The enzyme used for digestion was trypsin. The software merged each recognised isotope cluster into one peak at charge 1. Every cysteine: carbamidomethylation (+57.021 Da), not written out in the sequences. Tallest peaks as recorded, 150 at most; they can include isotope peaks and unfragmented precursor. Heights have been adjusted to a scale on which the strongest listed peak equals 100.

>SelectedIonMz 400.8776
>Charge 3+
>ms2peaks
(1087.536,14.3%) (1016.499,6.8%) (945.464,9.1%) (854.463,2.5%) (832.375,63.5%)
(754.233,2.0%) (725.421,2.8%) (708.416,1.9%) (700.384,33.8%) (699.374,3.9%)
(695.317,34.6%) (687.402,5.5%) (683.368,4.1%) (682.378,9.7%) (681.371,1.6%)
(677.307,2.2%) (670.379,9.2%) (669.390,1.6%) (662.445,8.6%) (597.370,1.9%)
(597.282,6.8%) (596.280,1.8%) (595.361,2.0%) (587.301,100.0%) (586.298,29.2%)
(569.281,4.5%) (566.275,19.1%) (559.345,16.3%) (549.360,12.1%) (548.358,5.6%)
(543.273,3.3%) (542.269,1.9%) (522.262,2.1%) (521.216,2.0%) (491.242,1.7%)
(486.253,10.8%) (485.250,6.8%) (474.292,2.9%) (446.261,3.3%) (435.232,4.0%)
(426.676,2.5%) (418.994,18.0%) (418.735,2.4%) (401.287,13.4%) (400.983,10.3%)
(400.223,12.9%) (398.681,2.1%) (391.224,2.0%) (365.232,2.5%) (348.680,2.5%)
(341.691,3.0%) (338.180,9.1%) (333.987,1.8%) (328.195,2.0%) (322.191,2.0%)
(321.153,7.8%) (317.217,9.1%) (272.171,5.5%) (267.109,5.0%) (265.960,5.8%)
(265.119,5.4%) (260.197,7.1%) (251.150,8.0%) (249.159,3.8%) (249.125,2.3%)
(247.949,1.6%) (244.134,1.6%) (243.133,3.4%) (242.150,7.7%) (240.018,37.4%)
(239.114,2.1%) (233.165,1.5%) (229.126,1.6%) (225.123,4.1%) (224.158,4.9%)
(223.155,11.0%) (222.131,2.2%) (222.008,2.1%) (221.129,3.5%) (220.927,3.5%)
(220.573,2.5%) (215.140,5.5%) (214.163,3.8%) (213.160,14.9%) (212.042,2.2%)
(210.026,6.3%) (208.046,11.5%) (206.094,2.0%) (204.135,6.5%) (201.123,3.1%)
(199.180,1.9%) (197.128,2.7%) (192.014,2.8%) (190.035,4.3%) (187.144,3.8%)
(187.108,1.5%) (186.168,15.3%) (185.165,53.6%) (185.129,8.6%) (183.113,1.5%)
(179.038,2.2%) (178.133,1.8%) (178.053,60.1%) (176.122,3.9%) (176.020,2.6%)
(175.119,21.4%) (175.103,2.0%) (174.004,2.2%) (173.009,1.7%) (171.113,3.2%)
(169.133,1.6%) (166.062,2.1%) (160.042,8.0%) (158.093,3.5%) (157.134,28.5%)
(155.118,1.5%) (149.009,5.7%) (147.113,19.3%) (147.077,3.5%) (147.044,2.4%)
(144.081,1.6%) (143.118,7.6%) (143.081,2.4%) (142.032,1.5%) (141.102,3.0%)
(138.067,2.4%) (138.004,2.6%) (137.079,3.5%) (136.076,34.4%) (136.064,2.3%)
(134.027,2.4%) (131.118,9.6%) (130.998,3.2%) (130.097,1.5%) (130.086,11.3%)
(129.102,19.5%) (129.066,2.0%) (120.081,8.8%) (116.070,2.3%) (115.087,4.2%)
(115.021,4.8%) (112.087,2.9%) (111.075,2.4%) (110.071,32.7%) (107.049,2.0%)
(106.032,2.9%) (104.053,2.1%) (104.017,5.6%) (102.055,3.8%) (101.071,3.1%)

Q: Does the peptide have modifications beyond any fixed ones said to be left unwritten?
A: The answer is no.

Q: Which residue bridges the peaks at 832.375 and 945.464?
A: Subtraction gives 113.089, which matches the residue mass of leucine or isoleucine (L/I) (113.084).

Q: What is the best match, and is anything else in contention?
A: LAALHEMYPR (0.99)

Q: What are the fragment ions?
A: y1 at 175.119, y2 at 272.171, y3 at 435.232, y4 at 566.275, y5 at 695.317, y6 at 832.375, y7 at 945.464, y8 at 1016.499, y9 at 1087.536, b2 at 185.129, y1-17 at 158.093, y5-18 at 677.307, a2 at 157.134, Imm-E at 102.055, Imm-M at 104.053, Imm-H at 110.071, Imm-R-17 at 112.087, Imm-Y at 136.076, Imm-H 13C at 111.075, Imm-Y 13C at 137.079, y1 13C at 176.122